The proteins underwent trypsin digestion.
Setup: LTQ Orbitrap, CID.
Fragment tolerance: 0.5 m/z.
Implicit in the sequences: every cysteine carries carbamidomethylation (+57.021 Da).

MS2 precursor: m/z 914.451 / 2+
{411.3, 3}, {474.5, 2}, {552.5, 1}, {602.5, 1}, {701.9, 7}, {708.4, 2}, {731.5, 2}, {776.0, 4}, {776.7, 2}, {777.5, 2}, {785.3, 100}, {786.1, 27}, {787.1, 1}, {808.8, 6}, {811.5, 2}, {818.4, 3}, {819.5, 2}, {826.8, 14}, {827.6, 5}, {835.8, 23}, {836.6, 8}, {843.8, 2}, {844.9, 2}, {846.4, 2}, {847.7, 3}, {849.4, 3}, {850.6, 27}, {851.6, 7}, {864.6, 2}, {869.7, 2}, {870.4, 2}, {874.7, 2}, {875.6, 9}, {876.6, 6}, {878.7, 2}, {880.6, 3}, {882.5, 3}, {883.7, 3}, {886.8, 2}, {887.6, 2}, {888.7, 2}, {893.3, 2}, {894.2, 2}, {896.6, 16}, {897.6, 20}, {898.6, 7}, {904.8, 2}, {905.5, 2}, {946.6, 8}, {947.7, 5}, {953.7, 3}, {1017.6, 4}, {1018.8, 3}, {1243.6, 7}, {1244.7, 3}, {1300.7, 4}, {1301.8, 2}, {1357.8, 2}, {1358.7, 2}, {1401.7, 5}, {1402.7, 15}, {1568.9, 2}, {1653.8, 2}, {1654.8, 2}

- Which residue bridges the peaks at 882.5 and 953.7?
  Spacing 71.2 -> alanine (A), residue mass 71.0.

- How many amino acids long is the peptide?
  20 residues long.

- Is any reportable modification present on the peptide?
  Nope.

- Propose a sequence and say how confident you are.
  ASTPGGGGPEAAGSEQSLVR
ID confidence: 0.99

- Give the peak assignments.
  474.5 y4, 731.5 y6, 776.0 y17-H2O++, 785.3 y17++, 818.4 y7, 819.5 y7 isotope, 835.8 y18++, 864.6 b11-H2O, 875.6 y8, 876.6 y8 isotope, 882.5 b11, 946.6 y9, 947.7 y9 isotope, 953.7 b12, 1017.6 y10, 1018.8 y10 isotope, 1243.6 y12, 1244.7 y12 isotope, 1300.7 y13, 1301.8 y13 isotope, 1357.8 y14, 1358.7 y14 isotope, 1653.8 b19, 1654.8 b19 isotope

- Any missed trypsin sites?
  Count: 0.